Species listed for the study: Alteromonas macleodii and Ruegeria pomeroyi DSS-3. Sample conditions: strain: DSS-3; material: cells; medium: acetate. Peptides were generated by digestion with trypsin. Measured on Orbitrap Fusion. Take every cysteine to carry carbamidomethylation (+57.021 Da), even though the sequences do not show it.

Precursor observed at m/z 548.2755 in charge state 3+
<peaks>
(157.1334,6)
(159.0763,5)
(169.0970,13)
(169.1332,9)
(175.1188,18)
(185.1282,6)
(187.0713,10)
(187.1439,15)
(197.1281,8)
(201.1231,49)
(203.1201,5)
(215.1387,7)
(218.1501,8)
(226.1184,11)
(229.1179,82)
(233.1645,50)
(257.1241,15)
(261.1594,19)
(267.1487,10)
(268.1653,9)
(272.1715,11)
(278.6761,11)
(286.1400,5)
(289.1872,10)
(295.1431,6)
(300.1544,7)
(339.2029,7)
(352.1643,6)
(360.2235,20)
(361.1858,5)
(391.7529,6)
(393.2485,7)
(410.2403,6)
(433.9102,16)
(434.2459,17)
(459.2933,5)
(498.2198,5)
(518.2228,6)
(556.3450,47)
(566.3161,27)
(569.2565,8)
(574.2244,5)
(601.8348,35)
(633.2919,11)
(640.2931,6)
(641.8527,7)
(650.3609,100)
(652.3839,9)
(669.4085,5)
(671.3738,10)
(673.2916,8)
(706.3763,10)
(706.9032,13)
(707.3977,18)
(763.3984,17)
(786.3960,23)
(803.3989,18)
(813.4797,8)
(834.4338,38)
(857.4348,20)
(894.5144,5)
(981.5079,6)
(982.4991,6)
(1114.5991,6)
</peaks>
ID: GAQMVDALADDPVAAAK, probability 99%
PTMs: none
Precursor error: +0.9 ppm
Cleavages seen: 8 of 16
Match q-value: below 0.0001
Taxon: Ruegeria pomeroyi
Fragment ions: [(201.1231, "y2-NH3"), (218.1501, "y2"), (257.1241, "b3"), (268.1653, "int. PVA"), (278.6761, "y6^2"), (286.1400, "int. VDA"), (289.1872, "y3"), (300.1544, "int. DAL"), (339.2029, "int. PVAA"), (360.2235, "y4"), (410.2403, "int. PVAAA"), (459.2933, "y5"), (556.3450, "y6"), (671.3738, "y7"), (673.2916, "b7")]